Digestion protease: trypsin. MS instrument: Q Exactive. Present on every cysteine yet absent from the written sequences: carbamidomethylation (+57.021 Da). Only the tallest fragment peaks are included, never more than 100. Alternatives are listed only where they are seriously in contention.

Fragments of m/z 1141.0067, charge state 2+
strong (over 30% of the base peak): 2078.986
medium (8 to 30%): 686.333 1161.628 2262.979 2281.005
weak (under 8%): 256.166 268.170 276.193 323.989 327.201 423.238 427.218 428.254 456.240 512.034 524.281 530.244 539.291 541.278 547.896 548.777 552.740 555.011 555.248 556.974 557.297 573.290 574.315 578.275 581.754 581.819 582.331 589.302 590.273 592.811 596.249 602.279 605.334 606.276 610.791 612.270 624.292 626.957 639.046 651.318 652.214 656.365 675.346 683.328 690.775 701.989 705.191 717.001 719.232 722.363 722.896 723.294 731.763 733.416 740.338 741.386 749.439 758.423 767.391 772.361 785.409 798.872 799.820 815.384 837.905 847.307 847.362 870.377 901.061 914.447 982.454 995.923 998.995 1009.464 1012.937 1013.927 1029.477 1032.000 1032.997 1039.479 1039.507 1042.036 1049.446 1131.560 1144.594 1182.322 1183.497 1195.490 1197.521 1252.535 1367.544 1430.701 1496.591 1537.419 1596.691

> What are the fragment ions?
2281.01	precursor
686.33	b7
740.34	y6
785.41	b8
1367.54	y12
1029.48	b10
914.45	b9
428.25	a5
456.24	b5
683.33	y5
539.29	b6-18
1195.49	y10
423.24	y3
1252.54	y11
256.17	b3
1496.59	y13
767.39	b8-18
557.30	b6
327.20	b4

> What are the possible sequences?
ALAAETEVEDGPNDEGEMFTR (99%)

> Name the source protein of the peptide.
Cytochrome c1 (cyc1, Q9FQ96), residues 136 to 156.

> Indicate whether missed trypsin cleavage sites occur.
Zero.